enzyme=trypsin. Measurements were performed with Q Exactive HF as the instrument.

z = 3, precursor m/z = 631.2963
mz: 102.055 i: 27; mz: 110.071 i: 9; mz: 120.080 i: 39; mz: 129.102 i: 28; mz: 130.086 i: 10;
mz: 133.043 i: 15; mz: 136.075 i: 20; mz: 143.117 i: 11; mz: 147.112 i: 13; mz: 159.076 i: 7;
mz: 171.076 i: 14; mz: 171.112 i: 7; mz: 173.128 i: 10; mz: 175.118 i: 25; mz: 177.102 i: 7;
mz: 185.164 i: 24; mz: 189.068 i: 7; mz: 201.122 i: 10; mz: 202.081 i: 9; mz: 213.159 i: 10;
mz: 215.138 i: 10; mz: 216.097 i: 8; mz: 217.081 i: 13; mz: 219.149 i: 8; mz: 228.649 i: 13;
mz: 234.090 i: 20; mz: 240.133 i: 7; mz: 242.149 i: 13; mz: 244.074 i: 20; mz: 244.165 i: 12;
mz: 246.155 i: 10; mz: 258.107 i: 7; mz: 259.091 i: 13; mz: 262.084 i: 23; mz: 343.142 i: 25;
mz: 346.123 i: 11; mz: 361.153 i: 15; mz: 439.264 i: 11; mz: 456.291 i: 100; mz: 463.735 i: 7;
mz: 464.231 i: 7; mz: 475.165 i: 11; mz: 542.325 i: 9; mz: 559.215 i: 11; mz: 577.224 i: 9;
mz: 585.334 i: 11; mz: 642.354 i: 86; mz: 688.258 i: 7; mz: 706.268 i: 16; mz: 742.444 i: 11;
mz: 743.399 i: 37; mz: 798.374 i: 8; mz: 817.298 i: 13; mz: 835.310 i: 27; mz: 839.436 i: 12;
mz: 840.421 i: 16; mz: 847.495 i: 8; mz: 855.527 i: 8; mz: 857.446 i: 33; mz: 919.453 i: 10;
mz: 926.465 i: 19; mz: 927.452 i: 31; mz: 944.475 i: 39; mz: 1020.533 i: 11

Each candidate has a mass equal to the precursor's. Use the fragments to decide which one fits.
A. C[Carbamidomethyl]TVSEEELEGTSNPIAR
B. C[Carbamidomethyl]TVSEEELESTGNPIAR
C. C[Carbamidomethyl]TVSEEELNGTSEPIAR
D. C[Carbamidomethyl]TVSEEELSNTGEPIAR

D fits best.

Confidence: near certain
Labelled peaks: 102.06 = imm. E; 133.04 = a1; 159.08 = TG internal; 173.13 = TV-CO internal; 175.12 = y1; 201.12 = TV internal; 202.08 = SN internal; 216.10 = NT internal; 217.08 = SE internal; 228.65 = y4(2+); 234.09 = a2; 244.07 = b2-H2O; 246.16 = y2; 259.09 = EE internal; 262.08 = b2; 343.14 = b3-H2O; 346.12 = SEE internal; 361.15 = b3; 439.26 = y4-NH3; 456.29 = y4; 463.74 = y9-H2O(2+); 464.23 = y9-NH3(2+); 475.17 = SEEE internal; 559.22 = b5-H2O; 577.22 = b5; 585.33 = y5; 642.35 = y6; 688.26 = b6-H2O; 706.27 = b6; 743.40 = y7; 817.30 = b7-H2O; 835.31 = b7; 839.44 = y8-H2O; 840.42 = y8-NH3; 857.45 = y8; 926.47 = y9-H2O; 927.45 = y9-NH3; 944.48 = y9